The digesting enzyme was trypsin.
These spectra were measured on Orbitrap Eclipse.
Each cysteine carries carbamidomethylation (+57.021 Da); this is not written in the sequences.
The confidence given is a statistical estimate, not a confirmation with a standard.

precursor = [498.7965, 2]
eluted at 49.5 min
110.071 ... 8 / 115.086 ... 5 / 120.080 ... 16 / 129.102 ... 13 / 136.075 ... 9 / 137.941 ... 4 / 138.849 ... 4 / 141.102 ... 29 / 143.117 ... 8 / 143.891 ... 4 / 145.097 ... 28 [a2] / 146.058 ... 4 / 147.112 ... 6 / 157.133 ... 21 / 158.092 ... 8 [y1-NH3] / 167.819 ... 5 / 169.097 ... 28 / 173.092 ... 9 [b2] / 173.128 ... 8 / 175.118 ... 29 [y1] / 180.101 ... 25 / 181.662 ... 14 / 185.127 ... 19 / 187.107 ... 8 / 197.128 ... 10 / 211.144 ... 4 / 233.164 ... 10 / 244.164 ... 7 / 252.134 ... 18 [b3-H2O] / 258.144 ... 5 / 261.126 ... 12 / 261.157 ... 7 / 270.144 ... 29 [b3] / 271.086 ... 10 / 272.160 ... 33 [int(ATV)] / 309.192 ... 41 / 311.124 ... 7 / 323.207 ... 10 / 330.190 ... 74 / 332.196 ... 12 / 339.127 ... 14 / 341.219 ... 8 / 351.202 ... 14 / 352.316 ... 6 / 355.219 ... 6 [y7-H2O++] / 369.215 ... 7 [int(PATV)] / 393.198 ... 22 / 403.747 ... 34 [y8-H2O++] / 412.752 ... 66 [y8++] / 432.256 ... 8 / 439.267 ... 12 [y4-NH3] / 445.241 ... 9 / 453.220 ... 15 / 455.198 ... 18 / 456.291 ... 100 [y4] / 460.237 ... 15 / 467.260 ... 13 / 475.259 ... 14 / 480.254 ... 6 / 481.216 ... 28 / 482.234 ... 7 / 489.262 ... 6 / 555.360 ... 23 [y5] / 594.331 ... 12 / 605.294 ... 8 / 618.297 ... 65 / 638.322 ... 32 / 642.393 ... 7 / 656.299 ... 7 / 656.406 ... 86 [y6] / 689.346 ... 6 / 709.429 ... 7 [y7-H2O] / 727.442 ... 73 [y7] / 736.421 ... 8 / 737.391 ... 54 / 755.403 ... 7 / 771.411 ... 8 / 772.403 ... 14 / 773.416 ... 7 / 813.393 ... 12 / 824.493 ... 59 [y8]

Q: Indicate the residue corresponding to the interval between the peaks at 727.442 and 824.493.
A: The separation is 97.051, consistent with proline (P) at residue mass 97.053.

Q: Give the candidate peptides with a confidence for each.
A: TAPATVPLAR
Confidence: 0.99

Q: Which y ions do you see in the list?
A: y1, y4, y5, y6, y7 and y8.

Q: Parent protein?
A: Putative 8-oxo-dGTP diphosphatase 3 (mutT3, P9WIX9), residues 166 to 175.

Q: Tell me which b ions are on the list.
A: b2 and b3.

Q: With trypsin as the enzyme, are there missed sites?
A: Missed cleavages: none.